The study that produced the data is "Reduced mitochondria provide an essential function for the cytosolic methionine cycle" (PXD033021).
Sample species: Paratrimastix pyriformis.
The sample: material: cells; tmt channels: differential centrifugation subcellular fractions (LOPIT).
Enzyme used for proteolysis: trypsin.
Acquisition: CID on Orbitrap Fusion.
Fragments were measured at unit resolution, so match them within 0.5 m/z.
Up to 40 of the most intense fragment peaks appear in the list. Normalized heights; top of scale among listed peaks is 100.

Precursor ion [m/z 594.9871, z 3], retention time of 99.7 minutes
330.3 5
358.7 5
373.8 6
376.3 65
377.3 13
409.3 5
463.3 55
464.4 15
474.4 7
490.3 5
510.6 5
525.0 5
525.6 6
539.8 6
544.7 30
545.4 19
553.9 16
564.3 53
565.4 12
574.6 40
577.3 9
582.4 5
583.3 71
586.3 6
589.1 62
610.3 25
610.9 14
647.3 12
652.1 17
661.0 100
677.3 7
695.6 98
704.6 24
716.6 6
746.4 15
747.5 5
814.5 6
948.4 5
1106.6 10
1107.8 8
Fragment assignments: y1 (376.3), y2 (463.3), y3 (564.3), y4 (677.3), b3 (647.3), b4 (746.4), b6 (948.4), b8 (1106.6), b8^2 (553.9), b9^2 (610.3), b10^2 (661.0), b11^2 (704.6), y5-H2O (716.6), y6-H2O^2 (409.3), b8-H2O^2 (544.7), b10-H2O^2 (652.1), b11-H2O^2 (695.6), p-H2O^3 (589.1), y1 iso1 (377.3), y2 iso1 (464.4), y3 iso1 (565.4), b4 iso1 (747.5)
Rank 1: [TMT6plex]-C[Carbamidomethyl]WAVSDTGLTSK[TMT6plex]
Reliability: 0.99
Lower-ranked matches: -
Formula: C72[13C]8H129N17[15N]2O24S
Theoretical neutral mass: 1781.9388 Da
Precursor error: +0.4 ppm
Explained intensity: 74%
Backbone bonds with an ion: 7 of 11
Residues whose order the peaks leave open: C1-A3, S5-D6, T7-G8